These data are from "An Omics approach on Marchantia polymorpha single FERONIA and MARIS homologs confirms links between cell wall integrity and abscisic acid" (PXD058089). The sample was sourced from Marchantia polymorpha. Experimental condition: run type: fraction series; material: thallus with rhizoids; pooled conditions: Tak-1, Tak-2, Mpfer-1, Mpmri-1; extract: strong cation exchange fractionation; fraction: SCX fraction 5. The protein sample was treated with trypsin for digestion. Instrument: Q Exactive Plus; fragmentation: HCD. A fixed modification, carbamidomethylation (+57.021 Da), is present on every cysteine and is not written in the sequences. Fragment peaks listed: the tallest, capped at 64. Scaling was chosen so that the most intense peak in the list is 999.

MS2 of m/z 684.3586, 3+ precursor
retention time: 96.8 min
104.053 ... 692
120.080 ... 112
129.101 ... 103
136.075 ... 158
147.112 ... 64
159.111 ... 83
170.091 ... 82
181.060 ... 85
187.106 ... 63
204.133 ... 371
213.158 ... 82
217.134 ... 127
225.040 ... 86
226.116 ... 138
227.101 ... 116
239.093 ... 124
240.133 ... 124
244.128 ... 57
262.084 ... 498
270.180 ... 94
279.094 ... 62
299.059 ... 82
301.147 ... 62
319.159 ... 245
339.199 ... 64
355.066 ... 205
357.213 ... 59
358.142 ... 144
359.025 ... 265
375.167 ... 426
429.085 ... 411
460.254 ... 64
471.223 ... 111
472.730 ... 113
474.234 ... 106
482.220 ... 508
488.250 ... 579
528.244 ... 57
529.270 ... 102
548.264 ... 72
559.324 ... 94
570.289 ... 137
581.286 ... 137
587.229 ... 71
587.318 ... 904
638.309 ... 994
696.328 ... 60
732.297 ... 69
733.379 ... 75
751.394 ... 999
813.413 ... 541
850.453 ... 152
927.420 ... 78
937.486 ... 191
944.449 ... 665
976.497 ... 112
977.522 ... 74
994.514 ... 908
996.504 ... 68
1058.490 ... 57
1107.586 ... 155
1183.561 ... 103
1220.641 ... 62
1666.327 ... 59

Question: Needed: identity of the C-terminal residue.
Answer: K = lysine.

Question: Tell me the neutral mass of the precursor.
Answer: Result 2050.054 Da; calc: (m/z − 1.00728) × 3.

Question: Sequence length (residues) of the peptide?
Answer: 19 residues long.

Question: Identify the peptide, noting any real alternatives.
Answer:
  NM[Oxidation]IIVPEMIGSVIGVYN[Deamidated]GK - 99%

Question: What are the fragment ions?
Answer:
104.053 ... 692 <M immonium>
120.080 ... 112 <?>
129.101 ... 103 <y(1)-H2O>
136.075 ... 158 <Y immonium>
147.112 ... 64 <y(1)>
159.111 ... 83 <?>
170.091 ... 82 <?>
181.060 ... 85 <?>
187.106 ... 63 <y(2)-NH3>
204.133 ... 371 <y(2)>
213.158 ... 82 <internal IV>
217.134 ... 127 <?>
225.040 ... 86 <?>
226.116 ... 138 <internal GSV-H2O>
227.101 ... 116 <internal PE>
239.093 ... 124 <?>
240.133 ... 124 <?>
244.128 ... 57 <internal GSV>
262.084 ... 498 <b(2)>
270.180 ... 94 <internal VIG>
279.094 ... 62 <internal YN[Deamidated]>
299.059 ... 82 <?>
301.147 ... 62 <y(3)-H2O>
319.159 ... 245 <y(3)>
339.199 ... 64 <?>
355.066 ... 205 <?>
357.213 ... 59 <internal IGSV>
358.142 ... 144 <b(3)-NH3>
359.025 ... 265 <?>
375.167 ... 426 <b(3)>
429.085 ... 411 <?>
460.254 ... 64 <a(4)>
471.223 ... 111 <b(4)-NH3>
472.730 ... 113 <?>
474.234 ... 106 <?>
482.220 ... 508 <y(4)>
488.250 ... 579 <b(4)>
528.244 ... 57 <internal PEMIG>
529.270 ... 102 <?>
548.264 ... 72 <?>
559.324 ... 94 <a(5)>
570.289 ... 137 <b(5)-NH3>
581.286 ... 137 <y(5)>
587.229 ... 71 <?>
587.318 ... 904 <b(5)>
638.309 ... 994 <y(6)>
696.328 ... 60 <?>
732.297 ... 69 <?>
733.379 ... 75 <?>
751.394 ... 999 <y(7)>
813.413 ... 541 <b(7)>
850.453 ... 152 <y(8)>
927.420 ... 78 <b(8)-NH3>
937.486 ... 191 <y(9)>
944.449 ... 665 <b(8)>
976.497 ... 112 <y(10)-H2O>
977.522 ... 74 <?>
994.514 ... 908 <y(10)>
996.504 ... 68 <?>
1058.490 ... 57 <?>
1107.586 ... 155 <y(11)>
1183.561 ... 103 <?>
1220.641 ... 62 <?>
1666.327 ... 59 <?>

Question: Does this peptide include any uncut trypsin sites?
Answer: Missed cleavages: none.

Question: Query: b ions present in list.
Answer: b2, b3, b4, b5, b7 and b8.

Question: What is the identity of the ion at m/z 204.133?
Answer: For m/z 204.133, the assignment is y(2): the last 2 residues (GK), charge 1+.